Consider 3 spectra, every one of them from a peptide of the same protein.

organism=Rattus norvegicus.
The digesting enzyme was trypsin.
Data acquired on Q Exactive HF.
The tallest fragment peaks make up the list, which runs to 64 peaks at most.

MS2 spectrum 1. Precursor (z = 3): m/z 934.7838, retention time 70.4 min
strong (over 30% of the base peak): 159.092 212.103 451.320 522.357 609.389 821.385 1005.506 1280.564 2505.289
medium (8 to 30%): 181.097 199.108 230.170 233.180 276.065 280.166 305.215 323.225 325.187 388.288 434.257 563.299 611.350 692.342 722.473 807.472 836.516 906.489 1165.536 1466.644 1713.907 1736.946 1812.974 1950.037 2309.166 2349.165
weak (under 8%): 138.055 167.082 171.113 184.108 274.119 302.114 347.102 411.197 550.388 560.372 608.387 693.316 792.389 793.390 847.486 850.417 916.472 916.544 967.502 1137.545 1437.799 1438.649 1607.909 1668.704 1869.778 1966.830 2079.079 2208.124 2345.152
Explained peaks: 609.389 [y(3)], 821.385 [b(4)], 1005.506 [b(6)], 1280.564 [b(8)], 451.320 [y(1)], 159.092 [immonium W], 212.103 [internal NP], 522.357 [y(2)], 722.473 [y(4)], 305.215 [intact tag], 692.342 [b(3)], 1165.536 [b(7)], 1466.644 [b(9)], 836.516 [y(5)], 276.065 [internal C[+57.0215]D], 325.187 [internal PNI], 434.257 [b(1)], 563.299 [b(2)], 1137.545 [a(7)], 793.390 [a(4)], 1668.704 [b(11)], 347.102 [internal AC[+57.0215]D], 274.119 [internal WS], 184.108 [internal NP-CO], 1966.830 [b(14)], 302.114 [internal DW], 916.544 [y(6)-NH3], 1869.778 [b(13)], 1438.649 [a(9)]
Shortlist: {"[+304.2071]-EEEELAC[+57.0215]DWSDSNPNISAK[+304.2071]": "99%"}

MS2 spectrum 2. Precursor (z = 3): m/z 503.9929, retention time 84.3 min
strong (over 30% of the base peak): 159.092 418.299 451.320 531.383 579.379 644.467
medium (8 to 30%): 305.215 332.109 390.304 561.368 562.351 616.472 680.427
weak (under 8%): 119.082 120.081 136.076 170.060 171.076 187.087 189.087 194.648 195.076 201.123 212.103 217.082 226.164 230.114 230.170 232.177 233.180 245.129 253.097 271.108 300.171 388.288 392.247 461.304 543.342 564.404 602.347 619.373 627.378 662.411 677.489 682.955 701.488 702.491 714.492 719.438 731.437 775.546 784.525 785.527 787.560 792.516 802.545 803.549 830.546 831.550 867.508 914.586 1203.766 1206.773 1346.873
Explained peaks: 531.383 [b(2)], 644.467 [b(3)], 159.092 [immonium W], 451.320 [y(1)], 418.299 [b(1)], 579.379 [y(2)], 562.351 [y(2)-NH3], 680.427 [y(3)], 305.215 [intact tag], 390.304 [a(1)], 616.472 [a(3)], 561.368 [y(2)-H2O], 230.114 [internal TQ], 662.411 [y(3)-H2O], 226.164 [y(1)^2+], 830.546 [b(4)], 300.171 [internal LW], 212.103 [internal TQ-H2O]
Shortlist: {"[+304.2071]-LLLWTQK[+304.2071]": "99%"}

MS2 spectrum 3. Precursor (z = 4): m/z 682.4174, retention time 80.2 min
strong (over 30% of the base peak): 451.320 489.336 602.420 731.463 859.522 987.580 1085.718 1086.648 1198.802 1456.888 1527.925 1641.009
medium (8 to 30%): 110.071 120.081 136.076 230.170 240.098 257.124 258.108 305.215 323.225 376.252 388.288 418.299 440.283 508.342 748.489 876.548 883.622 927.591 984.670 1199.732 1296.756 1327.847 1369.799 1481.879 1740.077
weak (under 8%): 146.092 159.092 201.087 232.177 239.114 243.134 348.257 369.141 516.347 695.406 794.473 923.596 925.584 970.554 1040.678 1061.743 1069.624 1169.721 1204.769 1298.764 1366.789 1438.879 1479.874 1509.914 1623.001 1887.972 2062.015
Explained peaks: 731.463 [b(4)], 602.420 [b(3)], 987.580 [b(6)], 1527.925 [y(8)], 1641.009 [y(9)], 859.522 [b(5)], 489.336 [b(2)], 1086.648 [b(7)], 451.320 [y(1)], 1085.718 [y(4)], 1456.888 [y(7)], 1198.802 [y(5)], 1327.847 [y(6)], 984.670 [y(3)], 240.098 [internal EQ-H2O], 305.215 [intact tag], 257.124 [internal QQ], 883.622 [y(2)], 1740.077 [y(10)], 376.252 [b(1)], 1199.732 [b(8)], 258.108 [internal EQ], 748.489 [internal LTTK[+304.2071]], 1438.879 [y(7)-H2O], 970.554 [b(6)-NH3], 348.257 [a(1)], 1509.914 [y(8)-H2O], 243.134 [internal LE], 1623.001 [y(9)-H2O], 201.087 [internal AE], 1069.624 [b(7)-NH3]
Shortlist: {"[+304.2071]-AILEQQVLAEELTTK[+304.2071]K[+304.2071]": "99%"}

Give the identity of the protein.
Microtubule-actin cross-linking factor 1 (Macf1, D3ZHV2).